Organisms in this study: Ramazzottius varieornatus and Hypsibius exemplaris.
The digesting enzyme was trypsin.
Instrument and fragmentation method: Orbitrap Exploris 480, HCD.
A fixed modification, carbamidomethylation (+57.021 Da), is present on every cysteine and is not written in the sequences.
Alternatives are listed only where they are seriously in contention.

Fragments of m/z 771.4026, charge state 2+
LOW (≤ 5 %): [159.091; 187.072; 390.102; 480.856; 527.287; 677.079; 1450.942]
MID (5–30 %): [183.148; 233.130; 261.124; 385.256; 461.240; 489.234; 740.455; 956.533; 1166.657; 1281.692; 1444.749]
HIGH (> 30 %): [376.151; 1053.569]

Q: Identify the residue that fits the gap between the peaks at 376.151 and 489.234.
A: Observed 113.083, residue mass 113.084, matched to leucine or isoleucine (L/I).

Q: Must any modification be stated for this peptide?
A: No.

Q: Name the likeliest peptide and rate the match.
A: PYDLPSEQNIPLR
Estimated confidence: very strong, 99%

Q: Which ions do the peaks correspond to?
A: y9 (1053.569); b3 (376.151); y11 (1281.692); a2 (233.130); a4 (461.240); y10 (1166.657); y3 (385.256); b2 (261.124); y12 (1444.749); b4 (489.234); y8 (956.533); y6 (740.455); y9(2+) (527.287)

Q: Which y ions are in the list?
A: y3, y6, y8, y9, y10, y11 and y12.